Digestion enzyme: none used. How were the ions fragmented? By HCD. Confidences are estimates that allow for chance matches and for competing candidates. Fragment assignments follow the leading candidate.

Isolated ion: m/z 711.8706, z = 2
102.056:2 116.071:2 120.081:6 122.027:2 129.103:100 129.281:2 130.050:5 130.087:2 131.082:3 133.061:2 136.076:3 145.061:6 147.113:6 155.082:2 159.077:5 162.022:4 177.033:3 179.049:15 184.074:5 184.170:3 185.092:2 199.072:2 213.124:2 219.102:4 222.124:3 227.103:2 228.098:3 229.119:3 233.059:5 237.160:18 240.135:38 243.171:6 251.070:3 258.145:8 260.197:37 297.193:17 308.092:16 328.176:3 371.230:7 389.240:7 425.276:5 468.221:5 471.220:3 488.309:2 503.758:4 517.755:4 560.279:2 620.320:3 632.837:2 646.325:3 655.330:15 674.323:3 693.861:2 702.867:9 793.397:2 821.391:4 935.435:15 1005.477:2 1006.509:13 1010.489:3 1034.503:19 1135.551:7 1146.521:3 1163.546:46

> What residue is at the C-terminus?
L/I, leucine or isoleucine.

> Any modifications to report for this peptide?
Nope.

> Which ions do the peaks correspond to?
260.197 y2 | 389.240 y3 | 488.309 y4 | 632.837 y11 2+ | 159.077 b2 | 560.279 b6 | 674.323 b7 | 821.391 b8 | 935.435 b9 | 468.221 b9 2+ | 1034.503 b10 | 517.755 b10 2+ | 1163.546 b11 | 646.325 b12 2+ | 243.171 y2-NH3 | 371.230 y3-H2O | 228.098 b3-H2O | 1146.521 b11-NH3 | 131.082 a2 | 793.397 a8 | 1006.509 a10 | 1135.551 a11 | 702.867 precursor-H2O 2+ | 328.176 int GRN | 102.056 E immonium | 120.081 F immonium

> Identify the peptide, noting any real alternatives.
ASSTGRNFNVEKI (prob. 99%)

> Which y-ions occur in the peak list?
y2, y3, y4 and y11.

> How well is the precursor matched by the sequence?
Theoretical m/z 711.8704; mass error +0.2 ppm.

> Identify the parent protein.
Major urinary protein 11 (Mup11, P04938), residues 22 to 34; number of other genes with the same peptide: 13.